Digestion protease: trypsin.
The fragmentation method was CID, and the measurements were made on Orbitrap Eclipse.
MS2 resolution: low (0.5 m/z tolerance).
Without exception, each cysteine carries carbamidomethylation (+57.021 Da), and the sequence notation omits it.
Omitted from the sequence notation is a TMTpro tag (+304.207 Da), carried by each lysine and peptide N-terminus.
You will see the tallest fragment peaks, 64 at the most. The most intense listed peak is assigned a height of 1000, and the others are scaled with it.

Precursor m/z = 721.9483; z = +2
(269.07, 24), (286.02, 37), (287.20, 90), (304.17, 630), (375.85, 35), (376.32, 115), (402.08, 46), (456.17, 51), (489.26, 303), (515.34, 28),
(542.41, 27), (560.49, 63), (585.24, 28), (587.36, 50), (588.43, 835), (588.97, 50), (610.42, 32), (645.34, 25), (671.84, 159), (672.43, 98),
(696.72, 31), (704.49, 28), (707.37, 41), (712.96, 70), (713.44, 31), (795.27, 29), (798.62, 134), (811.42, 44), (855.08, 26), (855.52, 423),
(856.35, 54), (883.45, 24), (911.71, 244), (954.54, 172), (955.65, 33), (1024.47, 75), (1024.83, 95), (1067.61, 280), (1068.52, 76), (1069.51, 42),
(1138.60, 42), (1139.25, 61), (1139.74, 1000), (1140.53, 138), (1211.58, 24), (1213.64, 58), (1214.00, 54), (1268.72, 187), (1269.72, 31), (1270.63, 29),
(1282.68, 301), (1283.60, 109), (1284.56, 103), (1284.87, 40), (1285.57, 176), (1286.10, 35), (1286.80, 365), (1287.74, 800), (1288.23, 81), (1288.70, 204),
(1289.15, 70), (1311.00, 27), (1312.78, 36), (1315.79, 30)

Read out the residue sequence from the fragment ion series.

The precursor ion at m/z 721.9483 carries charge 2+, so its neutral mass is 1441.882 Da.

We read the y series from the C-terminus, starting from water plus a proton (19.018):
y2 304.17: +285.15 = a gap that could be E + R, or V + W
y? 645.34: +341.17 = a gap of unknown composition
y? 855.52: +210.18 = a gap that could be L/I + P
y? 954.54: +99.02 = V
y? 1067.61: +113.07 = L/I
Difference between MH+ and the last y ion: 375.28 = A with the terminal +304.21

b series read N-terminus first; origin at a proton (1.007):
b1 376.32: +375.31 = A with the terminal +304.21
b2 489.26: +112.94 = L/I
b3 588.43: +99.17 = V
b5 798.62: +210.19 = a gap that could be L/I + P
b6 911.71: +113.09 = L/I
b7 1024.83: +113.12 = L/I
b8 1139.74: +114.91 = D
b9 1268.72: +128.98 = E
Going from the last b ion to the whole peptide (MH+ minus water): 156.16 = R

The steps fix ALV(210.19 Da)LLDER, where a mass stands for residues that they leave open. Each L may be isoleucine.

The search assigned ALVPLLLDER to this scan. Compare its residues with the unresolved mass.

PL weighs 210.137, for the gap of 210.19.
Total: 1441.883 Da calculated, 1441.882 Da from the precursor.

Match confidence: 0.99
Explained peaks: y2-NH3 = 287.20; y2 = 304.17; b1 = 376.32; b2 = 489.26; y4-NH3 = 515.34; a3 = 560.49; b3 = 588.43; y5 = 645.34; prec-H2O²⁺ = 712.96; b5 = 798.62; y7 = 855.52; y7 13C = 856.35; b6 = 911.71; y8 = 954.54; y8 13C = 955.65; b7 = 1024.83; y9 = 1067.61; y9 13C = 1068.52; b8 = 1139.74; b9 = 1268.72; b9 13C = 1269.72